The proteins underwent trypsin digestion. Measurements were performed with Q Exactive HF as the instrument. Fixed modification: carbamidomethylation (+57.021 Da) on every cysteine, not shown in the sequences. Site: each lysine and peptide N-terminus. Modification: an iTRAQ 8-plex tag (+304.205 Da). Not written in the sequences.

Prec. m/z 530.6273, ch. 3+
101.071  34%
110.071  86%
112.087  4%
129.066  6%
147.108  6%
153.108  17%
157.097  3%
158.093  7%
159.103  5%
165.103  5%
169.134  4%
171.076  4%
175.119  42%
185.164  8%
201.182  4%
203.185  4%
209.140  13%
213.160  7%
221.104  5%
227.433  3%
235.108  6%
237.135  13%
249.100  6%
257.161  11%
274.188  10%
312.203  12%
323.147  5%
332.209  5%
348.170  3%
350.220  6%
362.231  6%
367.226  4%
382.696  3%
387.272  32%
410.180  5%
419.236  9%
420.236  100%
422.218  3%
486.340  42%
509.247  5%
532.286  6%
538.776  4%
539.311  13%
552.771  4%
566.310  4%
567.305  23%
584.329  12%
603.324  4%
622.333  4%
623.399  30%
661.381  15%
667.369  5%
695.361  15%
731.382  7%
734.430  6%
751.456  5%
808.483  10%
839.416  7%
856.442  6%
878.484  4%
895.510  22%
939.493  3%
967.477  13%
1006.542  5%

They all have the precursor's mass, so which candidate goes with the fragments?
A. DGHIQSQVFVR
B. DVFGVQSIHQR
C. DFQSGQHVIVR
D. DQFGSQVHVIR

C

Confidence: 99%
Fragment matches:
101.071: imm Q
110.071: imm H
112.087: imm R-NH3
158.093: y1-NH3
175.119: y1
185.164: int(VI-CO)
209.140: int(HV-CO)
213.160: int(VI)
237.135: int(HV)
257.161: y2-NH3
274.188: y2
312.203: y5++
323.147: int(GQH)
350.220: int(HVI)
387.272: y3
410.180: int(SGQH)
420.236: b1
486.340: y4
539.311: a2
552.771: b7++
567.305: b2
623.399: y5
667.369: a3
695.361: b3
734.430: y6-NH3
751.456: y6
808.483: y7
839.416: b5
878.484: y8-NH3
895.510: y8
967.477: b6
1006.542: y9-NH3